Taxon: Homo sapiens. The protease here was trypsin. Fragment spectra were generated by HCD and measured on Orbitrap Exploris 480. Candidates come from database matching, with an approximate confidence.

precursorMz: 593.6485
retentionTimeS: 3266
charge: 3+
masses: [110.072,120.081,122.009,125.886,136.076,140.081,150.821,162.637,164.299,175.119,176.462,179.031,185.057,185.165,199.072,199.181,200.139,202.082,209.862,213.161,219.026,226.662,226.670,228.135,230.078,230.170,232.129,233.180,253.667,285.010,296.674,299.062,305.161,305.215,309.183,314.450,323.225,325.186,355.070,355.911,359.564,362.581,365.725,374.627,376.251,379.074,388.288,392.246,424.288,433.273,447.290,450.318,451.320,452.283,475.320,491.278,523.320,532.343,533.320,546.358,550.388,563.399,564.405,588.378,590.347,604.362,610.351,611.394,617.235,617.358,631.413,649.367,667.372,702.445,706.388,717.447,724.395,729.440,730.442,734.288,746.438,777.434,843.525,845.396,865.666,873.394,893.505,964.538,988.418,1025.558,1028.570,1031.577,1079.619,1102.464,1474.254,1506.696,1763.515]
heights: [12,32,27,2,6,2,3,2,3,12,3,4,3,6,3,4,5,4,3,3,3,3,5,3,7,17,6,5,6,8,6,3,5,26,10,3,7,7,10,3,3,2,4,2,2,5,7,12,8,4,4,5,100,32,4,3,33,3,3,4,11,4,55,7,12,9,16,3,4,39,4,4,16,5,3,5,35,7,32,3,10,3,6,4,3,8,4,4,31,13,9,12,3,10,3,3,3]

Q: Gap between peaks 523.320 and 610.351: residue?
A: Measured gap 87.031 versus residue mass 87.032: a match to serine (S).

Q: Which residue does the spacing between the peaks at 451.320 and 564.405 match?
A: A residue mass of 113.084, that of leucine or isoleucine (L/I), matches the observed gap of 113.085.

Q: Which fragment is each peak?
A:
ion	m/z
y1 +K(tmtpro)	451.32
y2 +I	564.41
b1 +(tmtpro)-F	452.28
b2 +A	523.32
b3 +S	610.35
b4 +G	667.37
b5 +G	724.40
b6 +C(mmts)	873.39
b7 +D	988.42
b8 +N	1102.46
b4-H2O	649.37
b5-H2O	706.39
a1	424.29
a6	845.40
internal-NL-CO	200.14
internal-SGG	202.08
internal-NL	228.14
internal-DN	230.08
internal-C(mmts)DN	379.07
immonium F	120.08
cleaved tag	305.22

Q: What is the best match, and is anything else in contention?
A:
1. (tmtpro)-FASGGC(mmts)DNLIK(tmtpro)	confident, 99%

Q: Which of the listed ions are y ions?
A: y1 and y2.